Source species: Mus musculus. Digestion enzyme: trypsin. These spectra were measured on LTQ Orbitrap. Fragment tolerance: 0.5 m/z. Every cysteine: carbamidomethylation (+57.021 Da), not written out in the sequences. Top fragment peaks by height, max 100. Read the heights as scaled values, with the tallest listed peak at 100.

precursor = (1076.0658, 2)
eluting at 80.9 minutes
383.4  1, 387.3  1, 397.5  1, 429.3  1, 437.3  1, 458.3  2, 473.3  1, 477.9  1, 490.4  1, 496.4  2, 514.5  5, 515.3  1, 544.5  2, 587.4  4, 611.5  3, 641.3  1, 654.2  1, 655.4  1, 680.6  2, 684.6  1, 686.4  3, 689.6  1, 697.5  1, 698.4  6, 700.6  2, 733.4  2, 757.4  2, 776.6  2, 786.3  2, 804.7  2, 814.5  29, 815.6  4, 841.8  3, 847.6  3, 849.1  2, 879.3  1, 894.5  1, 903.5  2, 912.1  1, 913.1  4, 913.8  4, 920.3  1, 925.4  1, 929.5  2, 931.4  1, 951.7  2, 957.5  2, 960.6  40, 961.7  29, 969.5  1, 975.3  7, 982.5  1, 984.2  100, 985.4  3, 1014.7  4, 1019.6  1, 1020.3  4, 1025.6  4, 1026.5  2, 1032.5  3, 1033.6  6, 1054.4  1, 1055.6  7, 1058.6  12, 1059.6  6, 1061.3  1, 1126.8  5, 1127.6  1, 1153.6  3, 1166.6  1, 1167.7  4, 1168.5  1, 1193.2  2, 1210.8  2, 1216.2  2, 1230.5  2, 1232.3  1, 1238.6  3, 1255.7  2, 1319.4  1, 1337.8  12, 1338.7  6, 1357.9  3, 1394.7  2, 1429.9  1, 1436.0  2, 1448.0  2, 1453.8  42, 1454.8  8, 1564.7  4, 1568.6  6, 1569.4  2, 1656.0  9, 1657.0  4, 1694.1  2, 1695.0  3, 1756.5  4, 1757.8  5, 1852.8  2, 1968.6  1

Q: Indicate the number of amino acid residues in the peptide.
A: It has 22 residues.

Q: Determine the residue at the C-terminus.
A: K, that is, lysine.

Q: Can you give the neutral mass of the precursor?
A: Subtract 1.00728 from the m/z and multiply the result by 2: 2150.117 Da.

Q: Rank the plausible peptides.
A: {"LAPITSDPTEAAAVGAVEASFK(+6)": "very high"}

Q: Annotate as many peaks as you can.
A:
- b5, 496.4
- y5, 587.4
- y6, 686.4
- b7, 698.4
- y7, 757.4
- y8, 814.5
- y8 M+1, 815.6
- y9, 913.8
- y20 2+, 984.2
- b10, 1025.6
- b10 M+1, 1026.5
- y11, 1055.6
- y12, 1126.8
- b12, 1167.7
- b14, 1337.8
- y15-H2O, 1436.0
- y15, 1453.8
- y15 M+1, 1454.8
- b17, 1564.7
- y17, 1656.0
- y17 M+1, 1657.0